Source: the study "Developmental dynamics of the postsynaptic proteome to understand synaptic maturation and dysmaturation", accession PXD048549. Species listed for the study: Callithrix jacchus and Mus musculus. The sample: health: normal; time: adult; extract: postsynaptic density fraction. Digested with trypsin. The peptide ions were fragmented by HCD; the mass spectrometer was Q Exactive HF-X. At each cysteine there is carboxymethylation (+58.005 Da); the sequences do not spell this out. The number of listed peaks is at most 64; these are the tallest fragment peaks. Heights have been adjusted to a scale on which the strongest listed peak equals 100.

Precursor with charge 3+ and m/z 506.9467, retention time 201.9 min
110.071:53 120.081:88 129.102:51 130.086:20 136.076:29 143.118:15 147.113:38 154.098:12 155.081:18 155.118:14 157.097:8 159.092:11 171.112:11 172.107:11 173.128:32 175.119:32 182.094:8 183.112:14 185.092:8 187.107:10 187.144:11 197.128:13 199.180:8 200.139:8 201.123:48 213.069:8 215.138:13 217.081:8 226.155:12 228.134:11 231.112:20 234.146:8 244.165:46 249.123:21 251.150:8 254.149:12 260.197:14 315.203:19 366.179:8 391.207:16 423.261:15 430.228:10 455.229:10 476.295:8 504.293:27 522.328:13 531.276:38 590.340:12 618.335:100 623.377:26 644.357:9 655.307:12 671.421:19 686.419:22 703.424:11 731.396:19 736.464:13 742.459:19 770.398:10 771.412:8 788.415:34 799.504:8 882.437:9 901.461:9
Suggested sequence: RFSLNLGSITDAPK - 0.99
PTMs: none
Formula: C67H111N19O21
Monoisotopic mass: 1517.8202 Da
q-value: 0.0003
Protein: Protein piccolo (PCLO, F7GR19)
Protein positions: 874-887
Taxon: Callithrix jacchus
Peak identities: 618.34 b5; 120.08 imm. F; 129.10 y1-H2O; 244.17 y2; 531.28 y5; 147.11 y1; 788.42 y8; 504.29 b4; 130.09 y1-NH3; 315.20 y3; 731.40 y7; 391.21 b3; 590.34 a5; 226.16 y2-H2O; 770.40 y8-H2O; 430.23 y4; 644.36 y6; 771.41 b7-NH3; 476.30 a4